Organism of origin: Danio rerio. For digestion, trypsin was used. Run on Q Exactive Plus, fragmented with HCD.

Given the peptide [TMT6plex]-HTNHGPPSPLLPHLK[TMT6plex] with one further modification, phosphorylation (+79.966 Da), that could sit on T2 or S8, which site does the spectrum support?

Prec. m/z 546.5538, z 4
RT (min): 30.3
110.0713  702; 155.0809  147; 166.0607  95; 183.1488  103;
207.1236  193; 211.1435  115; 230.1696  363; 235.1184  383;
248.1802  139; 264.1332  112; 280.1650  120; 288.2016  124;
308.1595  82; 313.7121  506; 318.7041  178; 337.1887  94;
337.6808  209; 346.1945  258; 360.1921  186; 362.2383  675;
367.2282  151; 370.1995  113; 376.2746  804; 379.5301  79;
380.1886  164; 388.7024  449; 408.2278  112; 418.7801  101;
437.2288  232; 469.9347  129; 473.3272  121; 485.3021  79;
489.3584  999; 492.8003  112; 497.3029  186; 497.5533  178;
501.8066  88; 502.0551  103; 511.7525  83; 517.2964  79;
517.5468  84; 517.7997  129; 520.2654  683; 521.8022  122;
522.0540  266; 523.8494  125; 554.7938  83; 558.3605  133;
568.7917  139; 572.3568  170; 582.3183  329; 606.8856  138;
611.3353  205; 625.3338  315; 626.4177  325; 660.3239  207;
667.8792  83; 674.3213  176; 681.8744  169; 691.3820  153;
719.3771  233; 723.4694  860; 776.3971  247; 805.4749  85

The modified residue is S8: [TMT6plex]-HTNHGPPS[Phospho]PLLPHLK[TMT6plex]. Compatible with b5++ at 388.7024, b3+ at 582.3183 and b5+ at 776.3971: S8. Not compatible: T2.

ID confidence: firm, 99%
Labelled peaks:
* 110.0713 = immonium H
* 155.0809 = int GP
* 183.1488 = int PL-CO
* 207.1236 = int PH-CO
* 211.1435 = int PL
* 230.1696 = tag ion
* 235.1184 = int PH
* 313.7121 = y3++
* 360.1921 = b4++
* 362.2383 = y4++
* 367.2282 = b1+
* 376.2746 = y1+
* 380.1886 = b5-NH3++
* 388.7024 = b5++
* 418.7801 = y5++
* 437.2288 = b6++
* 469.9347 = y10+++
* 489.3584 = y2+
* 520.2654 = b8-H3PO4++
* 522.0540 = prec-H3PO4++++
* 523.8494 = y7++
* 558.3605 = y8-H3PO4++
* 568.7917 = b9-H3PO4++
* 582.3183 = b3+
* 606.8856 = y9-H3PO4++
* 625.3338 = b10-H3PO4++
* 626.4177 = y3+
* 674.3213 = b10++
* 681.8744 = b11-H3PO4++
* 691.3820 = a4+
* 719.3771 = b4+
* 723.4694 = y4+
* 776.3971 = b5+